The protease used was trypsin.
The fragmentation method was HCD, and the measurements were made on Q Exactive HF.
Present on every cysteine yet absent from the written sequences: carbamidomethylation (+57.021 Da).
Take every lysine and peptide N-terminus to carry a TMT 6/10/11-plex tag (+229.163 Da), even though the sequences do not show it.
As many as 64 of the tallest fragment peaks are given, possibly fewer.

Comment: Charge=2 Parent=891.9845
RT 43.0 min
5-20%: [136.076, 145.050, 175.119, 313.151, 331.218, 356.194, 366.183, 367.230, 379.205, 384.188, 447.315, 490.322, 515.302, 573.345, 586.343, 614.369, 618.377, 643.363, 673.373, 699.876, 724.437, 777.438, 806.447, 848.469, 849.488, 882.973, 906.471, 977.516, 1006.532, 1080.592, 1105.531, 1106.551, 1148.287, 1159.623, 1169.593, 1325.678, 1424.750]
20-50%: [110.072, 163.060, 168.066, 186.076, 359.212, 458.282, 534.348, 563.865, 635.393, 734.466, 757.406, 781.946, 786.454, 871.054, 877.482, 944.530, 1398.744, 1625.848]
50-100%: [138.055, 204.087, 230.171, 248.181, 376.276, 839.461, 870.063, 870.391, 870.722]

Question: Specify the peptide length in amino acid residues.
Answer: Residues: 12.

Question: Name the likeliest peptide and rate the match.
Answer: EVGVYEALKDDS
ID confidence: high

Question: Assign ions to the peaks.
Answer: 136.076 immonium Y, 230.171 whole tag, 331.218 a1+, 359.212 b1+, 458.282 b2+, 515.302 b3+, 614.369 b4+, 724.437 b9++, 777.438 b5+, 781.946 b10++, 806.447 y5+, 839.461 b11++, 877.482 y6+, 882.973 p-H2O++, 906.471 b6+, 977.516 b7+, 1006.532 y7+, 1169.593 y8+, 1325.678 y10+, 1424.750 y11+

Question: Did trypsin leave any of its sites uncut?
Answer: The peptide has 1, after K9.

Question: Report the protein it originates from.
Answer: Malate dehydrogenase, cytoplasmic (Mdh1, O88989), residues 206 to 217.